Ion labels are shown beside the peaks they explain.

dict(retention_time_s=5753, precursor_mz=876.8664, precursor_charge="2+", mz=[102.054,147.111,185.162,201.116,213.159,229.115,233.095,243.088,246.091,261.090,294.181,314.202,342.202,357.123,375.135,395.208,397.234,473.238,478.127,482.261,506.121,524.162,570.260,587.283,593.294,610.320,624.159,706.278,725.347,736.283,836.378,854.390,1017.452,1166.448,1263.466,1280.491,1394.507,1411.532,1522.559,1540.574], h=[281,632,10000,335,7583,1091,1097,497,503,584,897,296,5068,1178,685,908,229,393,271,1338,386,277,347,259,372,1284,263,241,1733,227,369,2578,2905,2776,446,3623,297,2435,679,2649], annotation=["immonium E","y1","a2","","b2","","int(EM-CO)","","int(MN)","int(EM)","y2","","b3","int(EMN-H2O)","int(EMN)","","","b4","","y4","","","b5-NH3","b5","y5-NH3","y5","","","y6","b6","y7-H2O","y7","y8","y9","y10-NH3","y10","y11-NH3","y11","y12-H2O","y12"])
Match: LVEMNC[Methylthio]YEDQSTFK
Match confidence: 99%
Molecular formula: C74H113N17O26S3; Monoisotopic mass: 1751.7205 Da; Mass error: -1.3 ppm; Matched intensity: 92%; Bonds covered: 11 of 13; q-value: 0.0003; Neutral mass: 1751.718 Da

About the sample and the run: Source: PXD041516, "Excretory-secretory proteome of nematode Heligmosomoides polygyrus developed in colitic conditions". Source species: Heligmosomoides polygyrus bakeri. Sample conditions: material: excretory-secretory products; time: L4 stage (6 days post infection). Digestion of the proteins employed trypsin. What were the spectra measured on? LTQ Orbitrap Elite.